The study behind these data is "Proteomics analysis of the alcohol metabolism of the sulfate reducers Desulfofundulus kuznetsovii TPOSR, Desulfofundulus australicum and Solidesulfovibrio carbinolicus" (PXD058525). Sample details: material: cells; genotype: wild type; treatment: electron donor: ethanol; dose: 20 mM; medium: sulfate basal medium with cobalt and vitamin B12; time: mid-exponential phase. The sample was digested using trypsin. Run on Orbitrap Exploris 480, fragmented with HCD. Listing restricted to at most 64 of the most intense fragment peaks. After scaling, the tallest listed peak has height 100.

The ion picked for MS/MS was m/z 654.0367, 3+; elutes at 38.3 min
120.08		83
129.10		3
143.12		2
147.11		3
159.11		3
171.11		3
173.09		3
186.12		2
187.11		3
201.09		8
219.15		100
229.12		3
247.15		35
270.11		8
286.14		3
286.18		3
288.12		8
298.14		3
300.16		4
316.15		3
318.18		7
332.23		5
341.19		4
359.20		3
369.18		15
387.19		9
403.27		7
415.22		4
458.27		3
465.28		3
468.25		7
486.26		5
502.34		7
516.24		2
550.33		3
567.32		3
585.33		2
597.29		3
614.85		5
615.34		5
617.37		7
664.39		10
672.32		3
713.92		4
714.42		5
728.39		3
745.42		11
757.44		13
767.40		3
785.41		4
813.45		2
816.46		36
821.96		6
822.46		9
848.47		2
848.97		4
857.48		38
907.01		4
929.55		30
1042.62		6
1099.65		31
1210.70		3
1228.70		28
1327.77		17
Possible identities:
  FVAESVVEGLLAQDVAGKK (confidence 99%)
Modifications: none
Elemental formula: C88H146N22O28
Monoisotopic mass: 1959.0677 Da
Precursor error: +10.5 ppm
Matched intensity: 90%
Cleavages seen: 17 of 18
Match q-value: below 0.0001
Measured neutral mass: 1959.088 Da
Assigned peaks: 147.11 -> y1, 332.23 -> y3, 403.27 -> y4, 502.34 -> y5, 617.37 -> y6, 745.42 -> y7, 816.46 -> y8, 929.55 -> y9, 465.28 -> y9^2, 1042.62 -> y10, 1099.65 -> y11, 550.33 -> y11^2, 1228.70 -> y12, 614.85 -> y12^2, 1327.77 -> y13, 664.39 -> y13^2, 713.92 -> y14^2, 757.44 -> y15^2, 821.96 -> y16^2, 857.48 -> y17^2, 907.01 -> y18^2, 247.15 -> b2, 318.18 -> b3, 129.10 -> y1-18, 728.39 -> y7-17, 1210.70 -> y12-18, 813.45 -> y16-17^2, 848.47 -> y17-18^2, 848.97 -> y17-17^2, 219.15 -> a2, 143.12 -> int. VA-28, 159.11 -> int. SV-28, 171.11 -> int. VA, 173.09 -> int. AE-28, 186.12 -> int. GK, 187.11 -> int. SV, 201.09 -> int. AE, 229.12 -> int. VE, 270.11 -> int. AES-18, 286.14 -> int. VEG, 286.18 -> int. SVV, 288.12 -> int. AES, 298.14 -> int. ESV-18, 300.16 -> int. VAE, 316.15 -> int. ESV, 387.19 -> int. VAES, 415.22 -> int. ESVV, 120.08 -> imm F, 822.46 -> y16^2 isotope